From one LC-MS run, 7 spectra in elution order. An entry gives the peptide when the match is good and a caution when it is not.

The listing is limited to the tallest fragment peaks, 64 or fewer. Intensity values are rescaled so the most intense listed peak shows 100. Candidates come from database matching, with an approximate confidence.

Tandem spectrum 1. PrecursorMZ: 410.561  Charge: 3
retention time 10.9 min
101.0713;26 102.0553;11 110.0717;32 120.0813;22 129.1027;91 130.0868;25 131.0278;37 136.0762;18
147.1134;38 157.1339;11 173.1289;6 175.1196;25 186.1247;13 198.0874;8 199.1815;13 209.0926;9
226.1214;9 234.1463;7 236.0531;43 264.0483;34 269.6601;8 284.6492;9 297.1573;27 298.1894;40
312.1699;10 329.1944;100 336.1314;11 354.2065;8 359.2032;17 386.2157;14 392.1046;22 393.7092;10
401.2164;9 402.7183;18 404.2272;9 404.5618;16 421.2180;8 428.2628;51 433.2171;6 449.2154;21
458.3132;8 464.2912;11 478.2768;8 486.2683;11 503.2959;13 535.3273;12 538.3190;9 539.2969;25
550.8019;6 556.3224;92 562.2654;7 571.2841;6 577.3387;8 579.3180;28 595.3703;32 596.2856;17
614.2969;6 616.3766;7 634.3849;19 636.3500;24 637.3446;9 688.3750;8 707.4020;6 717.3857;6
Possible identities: {"ESHLFLNNKK": "90%"}
Chemical formula: C55H88N16O16 | Intensity explained: 26% | Bonds covered: 4 of 9 | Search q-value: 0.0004 | Protein match: Uncharacterized protein (MMP0991, Q6LYK0)
Labelled peaks: a(1) at 102.0553 | imm. H at 110.0717 | imm. F at 120.0813 | y(1)-H2O at 129.1027 | y(1)-NH3 at 130.0868 | y(1) at 147.1134 | b(3)-H2O at 336.1314 | precursor-H2O+++ at 404.5618 | b(7)++ at 421.2180 | b(4)-H2O at 449.2154 | y(4)-NH3 at 486.2683 | y(4) at 503.2959 | b(5)-H2O at 596.2856 | b(5) at 614.2969 | y(5) at 616.3766

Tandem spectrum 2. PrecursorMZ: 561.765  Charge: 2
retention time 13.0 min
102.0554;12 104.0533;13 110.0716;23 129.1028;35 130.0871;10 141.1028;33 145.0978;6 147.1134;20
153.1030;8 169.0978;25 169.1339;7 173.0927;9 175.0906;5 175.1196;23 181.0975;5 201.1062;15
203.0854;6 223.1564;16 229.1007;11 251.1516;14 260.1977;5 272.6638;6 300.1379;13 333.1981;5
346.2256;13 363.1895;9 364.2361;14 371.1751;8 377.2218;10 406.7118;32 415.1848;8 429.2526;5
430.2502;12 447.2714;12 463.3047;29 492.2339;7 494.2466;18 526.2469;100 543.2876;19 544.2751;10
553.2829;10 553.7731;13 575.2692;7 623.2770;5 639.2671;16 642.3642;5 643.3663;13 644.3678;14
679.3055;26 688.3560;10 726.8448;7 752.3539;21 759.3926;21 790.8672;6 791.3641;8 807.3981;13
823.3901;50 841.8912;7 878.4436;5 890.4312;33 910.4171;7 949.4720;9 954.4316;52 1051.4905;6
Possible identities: {"APMAIM(+15.99)ESEK": "99%"}
Chemical formula: C46H79N11O17S2 | Intensity explained: 52% | Bonds covered: 8 of 9 | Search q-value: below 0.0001 | Protein match: Heat shock protein Hsp20 (hsp20, Q6LZE5)
Labelled peaks: imm. E at 102.0554 | imm. M at 104.0533 | y(1)-H2O at 129.1028 | y(1)-NH3 at 130.0871 | a(2) at 141.1028 | y(1) at 147.1134 | b(2) at 169.0978 | b(3) at 300.1379 | y(3) at 363.1895 | b(4) at 371.1751 | y(4) at 492.2339 | y(9)-CH4SO++ at 494.2466 | y(9)++ at 526.2469 | y(5)-CH4SO at 575.2692 | y(5) at 639.2671 | y(6)-CH4SO at 688.3560 | y(6) at 752.3539 | y(7)-CH4SO at 759.3926 | y(7) at 823.3901 | y(8)-CH4SO at 890.4312 | y(8) at 954.4316 | y(9) at 1051.4905

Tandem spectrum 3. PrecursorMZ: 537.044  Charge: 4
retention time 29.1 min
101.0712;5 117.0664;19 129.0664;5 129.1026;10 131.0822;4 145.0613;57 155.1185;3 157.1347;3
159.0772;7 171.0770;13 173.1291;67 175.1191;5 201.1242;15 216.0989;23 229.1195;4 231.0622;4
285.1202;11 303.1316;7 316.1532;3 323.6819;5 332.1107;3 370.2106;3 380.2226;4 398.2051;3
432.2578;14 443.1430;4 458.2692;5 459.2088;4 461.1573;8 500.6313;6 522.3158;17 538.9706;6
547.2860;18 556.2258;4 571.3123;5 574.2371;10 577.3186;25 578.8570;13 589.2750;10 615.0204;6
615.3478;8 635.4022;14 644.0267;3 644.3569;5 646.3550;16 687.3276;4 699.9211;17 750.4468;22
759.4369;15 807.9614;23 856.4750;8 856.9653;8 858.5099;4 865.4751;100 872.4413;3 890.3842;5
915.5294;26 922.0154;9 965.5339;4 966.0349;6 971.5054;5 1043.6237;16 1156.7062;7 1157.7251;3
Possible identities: {"SGASIDDTELIKGVLVDKER": "99%"}
Chemical formula: C91H157N25O34 | Intensity explained: 88% | Bonds covered: 17 of 19 | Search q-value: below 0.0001
Labelled peaks: int. GA-CO at 101.0712 | a(2) at 117.0664 | int. GA at 129.0664 | int. AS-CO at 131.0822 | b(2) at 145.0613 | int. AS at 159.0772 | int. SI-CO at 173.1291 | y(1) at 175.1191 | int. SI at 201.1242 | b(3) at 216.0989 | int. ID at 229.1195 | int. DD at 231.0622 | b(4)-H2O at 285.1202 | b(4) at 303.1316 | int. SID at 316.1532 | y(5)++ at 323.6819 | int. DDT at 332.1107 | y(6)++ at 380.2226 | b(5)-H2O at 398.2051 | y(3) at 432.2578 | y(8)++ at 458.2692 | int. DTEL at 459.2088 | int. DDTE at 461.1573 | y(13)+++ at 500.6313 | y(9)++ at 522.3158 | y(14)+++ at 538.9706 | y(4) at 547.2860 | y(15)+++ at 577.3186 | y(10)++ at 578.8570 | y(16)+++ at 615.0204 | y(11)++ at 635.4022 | y(17)+++ at 644.0267 | y(17)+++ iso1 at 644.3569 | y(5) at 646.3550 | y(12)++ at 699.9211 | y(13)++ at 750.4468 | y(6) at 759.4369 | y(14)++ at 807.9614 | y(15)-H2O++ at 856.4750 | y(15)-NH3++ at 856.9653 | y(7) at 858.5099 | y(15)++ at 865.4751 | y(8) at 915.5294 | y(16)++ at 922.0154 | y(17)++ at 965.5339 | y(17)++ iso1 at 966.0349 | y(9) at 1043.6237 | y(10) at 1156.7062

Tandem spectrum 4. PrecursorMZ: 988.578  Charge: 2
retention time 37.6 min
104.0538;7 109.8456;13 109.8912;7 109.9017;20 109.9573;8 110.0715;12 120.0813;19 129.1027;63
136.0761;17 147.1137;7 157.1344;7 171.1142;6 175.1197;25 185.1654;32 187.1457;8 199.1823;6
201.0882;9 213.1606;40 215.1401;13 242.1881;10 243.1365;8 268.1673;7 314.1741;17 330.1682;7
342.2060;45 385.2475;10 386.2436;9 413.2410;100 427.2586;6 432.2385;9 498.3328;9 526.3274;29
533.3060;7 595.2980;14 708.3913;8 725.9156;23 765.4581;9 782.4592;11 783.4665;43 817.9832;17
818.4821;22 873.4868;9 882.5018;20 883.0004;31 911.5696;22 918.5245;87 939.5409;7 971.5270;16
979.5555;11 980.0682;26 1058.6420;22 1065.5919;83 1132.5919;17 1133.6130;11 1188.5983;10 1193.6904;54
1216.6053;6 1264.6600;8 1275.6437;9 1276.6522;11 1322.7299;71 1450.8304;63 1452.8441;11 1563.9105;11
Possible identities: {"VIEAIKEKFPLLYWAR": "99%"}
Chemical formula: C97H150N22O22 | Intensity explained: 79% | Bonds covered: 12 of 15 | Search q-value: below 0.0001 | Protein match: CBS domain protein/ACT domain protein (DVU_2774, Q727T0)
Labelled peaks: imm. F at 120.0813 | imm. Y at 136.0761 | y(1) at 175.1197 | a(2) at 185.1654 | int. EA at 201.0882 | b(2) at 213.1606 | int. IE-CO at 215.1401 | int. IK at 242.1881 | int. IE at 243.1365 | int. IEA at 314.1741 | b(3) at 342.2060 | a(4) at 385.2475 | int. KEK at 386.2436 | b(4) at 413.2410 | int. IEAI at 427.2586 | y(3) at 432.2385 | a(5) at 498.3328 | b(5) at 526.3274 | y(8)++ at 533.3060 | y(4) at 595.2980 | y(5) at 708.3913 | y(11)++ at 725.9156 | b(7)-H2O at 765.4581 | y(12)++ at 782.4592 | b(7) at 783.4665 | y(13)++ at 817.9832 | y(13)++ iso1 at 818.4821 | y(14)-H2O++ at 873.4868 | y(14)++ at 882.5018 | y(14)++ iso1 at 883.0004 | b(8) at 911.5696 | y(7) at 918.5245 | precursor-H2O++ at 979.5555 | precursor-NH3++ at 980.0682 | b(9) at 1058.6420 | y(8) at 1065.5919 | y(9) at 1193.6904 | y(10) at 1322.7299 | y(11) at 1450.8304 | y(12) at 1563.9105

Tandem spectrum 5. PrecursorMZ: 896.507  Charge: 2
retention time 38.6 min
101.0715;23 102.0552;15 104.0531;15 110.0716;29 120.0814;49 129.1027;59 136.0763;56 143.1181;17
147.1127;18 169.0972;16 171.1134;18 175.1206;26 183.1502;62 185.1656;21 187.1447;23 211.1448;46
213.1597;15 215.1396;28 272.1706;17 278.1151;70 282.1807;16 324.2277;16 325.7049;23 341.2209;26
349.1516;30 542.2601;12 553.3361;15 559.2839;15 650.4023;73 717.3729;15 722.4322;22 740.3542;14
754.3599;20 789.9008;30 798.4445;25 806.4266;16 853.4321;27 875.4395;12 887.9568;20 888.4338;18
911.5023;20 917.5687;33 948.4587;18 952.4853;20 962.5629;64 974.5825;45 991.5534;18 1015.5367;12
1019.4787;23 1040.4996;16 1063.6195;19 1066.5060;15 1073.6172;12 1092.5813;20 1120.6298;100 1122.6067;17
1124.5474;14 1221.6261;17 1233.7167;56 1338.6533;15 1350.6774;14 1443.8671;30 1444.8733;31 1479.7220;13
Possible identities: {"YNAPIIGTPYTLELVK": "90%"}
Chemical formula: C85H134N18O24 | Intensity explained: 37% | Bonds covered: 7 of 15 | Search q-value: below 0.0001 | Protein match: Ribonuclease J (rnj, Q6M173)
Labelled peaks: imm. E at 102.0552 | y(1)-H2O at 129.1027 | imm. Y at 136.0763 | y(1) at 147.1127 | b(2) at 278.1151 | int. API at 282.1807 | int. PII at 324.2277 | b(3) at 349.1516 | b(5)-NH3 at 542.2601 | b(5) at 559.2839 | y(13)++ at 722.4322 | y(8) at 962.5629 | y(9) at 1063.6195 | y(10) at 1120.6298 | y(11) at 1233.7167 | y(13) at 1443.8671 | y(13) iso1 at 1444.8733

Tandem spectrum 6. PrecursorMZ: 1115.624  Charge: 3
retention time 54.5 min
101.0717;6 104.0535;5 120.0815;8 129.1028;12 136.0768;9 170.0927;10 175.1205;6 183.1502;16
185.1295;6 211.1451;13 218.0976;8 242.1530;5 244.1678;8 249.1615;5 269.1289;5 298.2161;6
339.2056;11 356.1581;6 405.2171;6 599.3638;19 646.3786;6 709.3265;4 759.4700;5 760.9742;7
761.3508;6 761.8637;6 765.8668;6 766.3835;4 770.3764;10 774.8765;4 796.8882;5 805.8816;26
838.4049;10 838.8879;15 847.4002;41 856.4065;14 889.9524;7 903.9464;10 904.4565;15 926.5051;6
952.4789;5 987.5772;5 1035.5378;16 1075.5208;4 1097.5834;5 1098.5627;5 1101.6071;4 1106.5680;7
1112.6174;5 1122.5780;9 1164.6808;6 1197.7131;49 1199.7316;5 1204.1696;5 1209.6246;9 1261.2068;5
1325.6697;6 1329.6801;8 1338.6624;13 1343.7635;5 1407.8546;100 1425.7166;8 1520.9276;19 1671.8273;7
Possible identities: {"YLQTIREMSSESNATILPIPLDLLSTLTPK": "90%"}
Chemical formula: C149H250N36O48S | Intensity explained: 65% | Bonds covered: 14 of 29 | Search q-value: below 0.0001 | Protein match: SPFH domain/Band 7 family protein (DVU_3355, Q725R9)
Labelled peaks: imm. Q at 101.0717 | imm. M at 104.0535 | y(1)-H2O at 129.1028 | imm. Y at 136.0768 | int. LP-CO at 183.1502 | int. LP at 211.1451 | int. LQ at 242.1530 | y(2) at 244.1678 | a(2) at 249.1615 | b(3) at 405.2171 | y(11)++ at 599.3638 | y(6) at 646.3786 | y(7) at 759.4700 | y(14)++ at 760.9742 | b(13)-H2O++ at 761.3508 | b(13)++ at 770.3764 | b(14)-H2O++ at 796.8882 | b(14)++ at 805.8816 | b(15)-H2O++ at 847.4002 | b(15)++ at 856.4065 | b(16)-H2O++ at 903.9464 | y(9) at 987.5772 | b(8) at 1035.5378 | b(9) at 1122.5780 | y(11) at 1197.7131 | b(11) at 1338.6624 | y(13) at 1407.8546 | y(14) at 1520.9276

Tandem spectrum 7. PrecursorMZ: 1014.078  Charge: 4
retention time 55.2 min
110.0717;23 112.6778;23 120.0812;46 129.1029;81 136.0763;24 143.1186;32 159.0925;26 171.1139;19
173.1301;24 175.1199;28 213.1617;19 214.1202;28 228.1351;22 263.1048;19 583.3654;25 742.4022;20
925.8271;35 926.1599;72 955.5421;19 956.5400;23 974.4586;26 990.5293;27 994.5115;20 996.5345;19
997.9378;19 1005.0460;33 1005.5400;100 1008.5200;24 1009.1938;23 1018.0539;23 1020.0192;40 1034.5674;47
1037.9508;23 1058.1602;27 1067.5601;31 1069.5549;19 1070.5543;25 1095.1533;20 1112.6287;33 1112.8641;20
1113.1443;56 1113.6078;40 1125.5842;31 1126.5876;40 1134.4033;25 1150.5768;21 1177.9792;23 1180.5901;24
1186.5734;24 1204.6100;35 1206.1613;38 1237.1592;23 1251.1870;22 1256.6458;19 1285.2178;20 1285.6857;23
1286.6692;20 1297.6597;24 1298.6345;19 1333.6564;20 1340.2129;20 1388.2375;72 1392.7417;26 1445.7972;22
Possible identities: {"KVLEIGAIVEILPNLEALVHISQLDTNRVEQASDVAR": "60%"}
Labelled peaks: imm. H at 110.0717 | y(1) at 175.1199 | b(11)++ at 583.3654 | y(25)+++ at 925.8271 | y(25)+++ iso1 at 926.1599 | y(18)++ at 1020.0192 | y(19)++ at 1069.5549 | y(25)++ at 1388.2375

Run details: Organisms in this study: Nitratidesulfovibrio vulgaris str. Hildenborough and Methanococcus maripaludis S2. The protease used was trypsin. Mass spectrometer: Orbitrap Exploris 480. Fragmentation method: HCD.